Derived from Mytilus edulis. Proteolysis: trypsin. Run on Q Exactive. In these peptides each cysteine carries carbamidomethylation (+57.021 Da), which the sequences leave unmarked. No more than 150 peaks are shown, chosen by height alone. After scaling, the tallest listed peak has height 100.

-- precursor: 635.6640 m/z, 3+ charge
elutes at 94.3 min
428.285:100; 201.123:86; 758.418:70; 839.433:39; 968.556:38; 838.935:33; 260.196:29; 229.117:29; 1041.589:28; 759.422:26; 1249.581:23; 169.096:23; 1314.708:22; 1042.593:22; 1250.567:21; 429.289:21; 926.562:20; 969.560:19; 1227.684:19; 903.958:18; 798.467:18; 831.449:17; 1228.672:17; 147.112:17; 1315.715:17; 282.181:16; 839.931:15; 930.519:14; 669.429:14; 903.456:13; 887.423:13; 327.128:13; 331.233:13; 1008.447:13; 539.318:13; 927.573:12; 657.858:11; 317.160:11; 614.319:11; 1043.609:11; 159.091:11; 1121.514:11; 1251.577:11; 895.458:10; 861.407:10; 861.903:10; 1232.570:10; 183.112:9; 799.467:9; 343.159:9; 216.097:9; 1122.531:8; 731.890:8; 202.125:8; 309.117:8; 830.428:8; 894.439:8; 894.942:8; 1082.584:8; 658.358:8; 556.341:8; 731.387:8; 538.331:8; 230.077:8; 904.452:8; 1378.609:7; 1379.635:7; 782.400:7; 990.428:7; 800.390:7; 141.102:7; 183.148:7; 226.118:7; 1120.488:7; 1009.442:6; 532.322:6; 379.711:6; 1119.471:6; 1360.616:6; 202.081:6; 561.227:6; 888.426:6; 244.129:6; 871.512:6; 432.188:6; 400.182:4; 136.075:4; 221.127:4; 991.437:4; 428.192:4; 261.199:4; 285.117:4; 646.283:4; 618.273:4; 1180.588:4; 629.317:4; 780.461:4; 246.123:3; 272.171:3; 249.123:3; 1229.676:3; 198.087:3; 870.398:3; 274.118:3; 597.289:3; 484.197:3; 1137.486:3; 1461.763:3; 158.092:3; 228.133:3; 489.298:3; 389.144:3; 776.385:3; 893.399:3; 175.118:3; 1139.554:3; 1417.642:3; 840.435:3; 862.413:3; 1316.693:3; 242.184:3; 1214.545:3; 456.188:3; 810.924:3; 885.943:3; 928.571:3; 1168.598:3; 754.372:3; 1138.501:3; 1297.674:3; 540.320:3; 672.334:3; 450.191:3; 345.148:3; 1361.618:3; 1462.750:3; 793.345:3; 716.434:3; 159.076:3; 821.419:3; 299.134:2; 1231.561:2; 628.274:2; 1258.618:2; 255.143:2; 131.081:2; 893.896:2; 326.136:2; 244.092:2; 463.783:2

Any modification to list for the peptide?
No modification to report.

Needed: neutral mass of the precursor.
Using (m/z − 1.00728) × 3, the mass is 1903.970 Da.

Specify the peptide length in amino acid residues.
It has 17 residues.

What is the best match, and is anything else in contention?
VEGGTFSWDKELQPALK
Reliability: confident, 99%

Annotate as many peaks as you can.
147.112	y1 +K
260.196	y2 +L
331.233	y3 +A
428.285	y4 +P
556.341	y5 +Q
669.429	y6 +L
798.467	y7 +E
926.562	y8 +K
463.783	y8²⁺
1041.589	y9 +D
1227.684	y10 +W
1314.708	y11 +S
657.858	y11²⁺
1461.763	y12 +F
731.387	y12²⁺
838.935	y15²⁺ +GGT
903.456	y16²⁺ +E
229.117	b2 +VE
343.159	b4 +GG
242.184	y2-H2O
539.318	y5-NH3
780.461	y7-H2O
1297.674	y11-NH3
830.428	y15-NH3²⁺
894.439	y16-H2O²⁺
201.123	a2
131.081	internal-GT-CO
141.102	internal-PA-CO
159.076	internal-GT
169.096	internal-PA
198.087	internal-GGT-H2O
216.097	internal-GGT
221.127	internal-TF-CO
226.118	internal-QP
244.092	internal-EGG
244.129	internal-DK
246.123	internal-SW-CO
249.123	internal-TF
274.118	internal-SW
282.181	internal-PAL
389.144	internal-SWD
159.091	immonium W
202.125	a2 iso1
261.199	y2 iso1
429.289	y4 iso1
540.320	y5-NH3 iso1
658.358	y11²⁺ iso1
731.890	y12²⁺ iso1
799.467	y7 iso1
839.433	y15²⁺ iso1
839.931	y15²⁺ iso2
840.435	y15²⁺ iso3
894.942	y16-H2O²⁺ iso1
903.958	y16²⁺ iso1
904.452	y16²⁺ iso2
927.573	y8 iso1
928.571	y8 iso2
1042.593	y9 iso1
1315.715	y11 iso1

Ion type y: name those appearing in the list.
y1, y2, y3, y4, y5, y6, y7, y8, y9, y10, y11, y12, y15 and y16.

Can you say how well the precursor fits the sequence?
Referenced to the computed m/z of 635.6633, the error is +1.1 ppm.

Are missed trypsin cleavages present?
1 altogether: after K10.